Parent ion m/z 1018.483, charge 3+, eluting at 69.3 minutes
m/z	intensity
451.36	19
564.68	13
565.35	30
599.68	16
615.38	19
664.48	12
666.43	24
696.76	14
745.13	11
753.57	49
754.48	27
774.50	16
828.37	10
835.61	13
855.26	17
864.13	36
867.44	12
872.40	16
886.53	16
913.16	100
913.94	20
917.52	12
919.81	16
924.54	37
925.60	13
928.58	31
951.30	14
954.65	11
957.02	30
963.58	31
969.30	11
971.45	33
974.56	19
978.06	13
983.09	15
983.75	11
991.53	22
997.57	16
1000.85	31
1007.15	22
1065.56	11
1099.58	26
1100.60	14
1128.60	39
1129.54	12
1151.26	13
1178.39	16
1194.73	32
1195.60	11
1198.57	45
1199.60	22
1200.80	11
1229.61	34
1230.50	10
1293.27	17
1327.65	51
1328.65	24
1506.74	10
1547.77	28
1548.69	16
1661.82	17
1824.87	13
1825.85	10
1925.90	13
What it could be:
  [TMTpro]-FMC[Carbamidomethyl]EVQVEGYNYTGM[Oxidation]GNSTNK[TMTpro]: confident, 99%
Calculated monoisotopic mass: 3052.4226 Da; Explained intensity: 75%; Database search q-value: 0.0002; Organism: Homo sapiens; Measured neutral mass: 3052.427 Da
Peak annotations: [(451.36, "y1"), (565.35, "y2"), (615.38, "y9²⁺"), (664.48, "b8²⁺"), (666.43, "y3"), (696.76, "y10²⁺"), (753.57, "y4"), (754.48, "y4+i"), (774.50, "b10²⁺"), (835.61, "y12²⁺"), (864.13, "y13²⁺"), (867.44, "y5"), (872.40, "b4"), (913.16, "b12²⁺"), (924.54, "y6"), (925.60, "y6+i"), (928.58, "y14²⁺"), (954.65, "b13-H2O²⁺"), (963.58, "b13²⁺"), (971.45, "b5"), (978.06, "y15²⁺"), (983.09, "b14-H2O²⁺"), (1065.56, "b15²⁺"), (1099.58, "b6"), (1100.60, "b6+i"), (1128.60, "y8"), (1129.54, "y8+i"), (1151.26, "b17²⁺"), (1194.73, "b18²⁺"), (1198.57, "b7"), (1199.60, "b7+i"), (1229.61, "y9"), (1230.50, "y9+i"), (1293.27, "b20-H2O²⁺ or y20-NH3²⁺"), (1327.65, "b8"), (1328.65, "b8+i"), (1506.74, "y11"), (1547.77, "b10"), (1548.69, "b10+i"), (1661.82, "b11"), (1824.87, "b12"), (1825.85, "b12+i"), (1925.90, "b13")]

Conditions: The sample derives from Homo sapiens. The sample: material: retina (macular punch inferior to fovea); mixed in multiplex: post-mortem interval 12 h and 18 h, 7 donors; fraction: high pH fraction 29% acetonitrile. Protein cleavage by trypsin. Peptides were fragmented with CID and the spectra were recorded on Orbitrap Eclipse. Fragment masses are of low resolution, good to about 0.5 m/z.